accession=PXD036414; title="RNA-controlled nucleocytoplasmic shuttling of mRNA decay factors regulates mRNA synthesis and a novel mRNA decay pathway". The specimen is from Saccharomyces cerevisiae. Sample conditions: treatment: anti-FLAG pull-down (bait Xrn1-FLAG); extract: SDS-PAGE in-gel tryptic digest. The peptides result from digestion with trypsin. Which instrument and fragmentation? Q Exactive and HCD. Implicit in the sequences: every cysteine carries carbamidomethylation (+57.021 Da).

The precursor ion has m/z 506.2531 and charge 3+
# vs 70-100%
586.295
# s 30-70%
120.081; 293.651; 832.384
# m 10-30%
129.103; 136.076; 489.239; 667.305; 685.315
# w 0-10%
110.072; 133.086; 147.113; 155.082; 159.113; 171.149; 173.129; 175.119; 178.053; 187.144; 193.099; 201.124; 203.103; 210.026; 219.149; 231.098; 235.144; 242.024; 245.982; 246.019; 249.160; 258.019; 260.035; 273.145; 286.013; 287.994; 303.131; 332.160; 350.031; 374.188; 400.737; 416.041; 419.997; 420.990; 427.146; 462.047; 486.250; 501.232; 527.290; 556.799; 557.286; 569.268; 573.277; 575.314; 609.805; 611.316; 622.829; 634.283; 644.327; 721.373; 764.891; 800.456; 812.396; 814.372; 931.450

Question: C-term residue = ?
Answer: That is arginine (R).

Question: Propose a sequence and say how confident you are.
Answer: KNEEPSFVPGQER
Estimated confidence: 99%
Competing matches: n/a

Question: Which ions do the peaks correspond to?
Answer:
immonium F	120.081
internal PG	155.082
y1	175.119
y5++	293.651
internal PSF	332.160
y4	489.239
b4	501.232
y5-NH3	569.268
y10++	573.277
y5	586.295
b6-H2O	667.305
b6	685.315
b7-H2O	814.372
b7	832.384
b8	931.450

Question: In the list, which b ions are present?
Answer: b4, b6, b7 and b8.